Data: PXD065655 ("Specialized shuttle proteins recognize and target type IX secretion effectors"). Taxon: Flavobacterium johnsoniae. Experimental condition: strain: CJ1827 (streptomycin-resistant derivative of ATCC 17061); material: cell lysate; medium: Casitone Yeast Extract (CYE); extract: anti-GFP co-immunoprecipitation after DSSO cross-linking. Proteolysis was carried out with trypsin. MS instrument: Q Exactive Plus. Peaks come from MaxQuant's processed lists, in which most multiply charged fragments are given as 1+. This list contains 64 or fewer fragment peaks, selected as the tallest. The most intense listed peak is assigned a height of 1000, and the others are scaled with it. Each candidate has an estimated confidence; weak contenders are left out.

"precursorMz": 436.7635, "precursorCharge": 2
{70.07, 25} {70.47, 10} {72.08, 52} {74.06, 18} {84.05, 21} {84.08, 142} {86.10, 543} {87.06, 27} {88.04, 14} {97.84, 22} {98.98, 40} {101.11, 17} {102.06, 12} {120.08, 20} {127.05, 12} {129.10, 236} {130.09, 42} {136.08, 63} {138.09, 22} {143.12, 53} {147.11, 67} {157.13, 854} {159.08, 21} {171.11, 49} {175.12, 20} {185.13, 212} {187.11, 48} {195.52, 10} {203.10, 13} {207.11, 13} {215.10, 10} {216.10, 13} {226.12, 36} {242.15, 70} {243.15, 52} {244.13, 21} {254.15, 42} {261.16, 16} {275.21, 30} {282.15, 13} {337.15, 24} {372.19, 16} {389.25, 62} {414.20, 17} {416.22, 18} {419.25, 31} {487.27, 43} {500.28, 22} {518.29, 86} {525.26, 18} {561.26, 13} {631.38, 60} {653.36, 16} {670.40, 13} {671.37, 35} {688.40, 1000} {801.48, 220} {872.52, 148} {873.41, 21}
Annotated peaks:
y1 +K: 147.11
y2 +K: 275.21
y3 +N: 389.25
y4 +E: 518.29
y5 +L: 631.38
y6 +G: 688.40
y7 +L: 801.48
b2 +AL: 185.13
b3 +G: 242.15
y1-H2O: 129.10
y1-NH3: 130.09
y4-H2O: 500.28
y6-NH3: 671.37
a2: 157.13
prec: 872.52
int(LG-CO): 143.12
int(LG): 171.11
int(NK): 243.15
int(ENK): 372.19
int(GLEN): 414.20
immonium E-H2O: 84.05
immonium K-NH3: 84.08
immonium L/I: 86.10
immonium N: 87.06
immonium K: 101.11
immonium E: 102.06
Peptide matches:
* ALGLENKK - 0.99
Mods: none; Monoisotopic mass: 871.5127 Da; Share of listed intensity explained: 84%; Bonds covered: 7 of 7; Species: Flavobacterium johnsoniae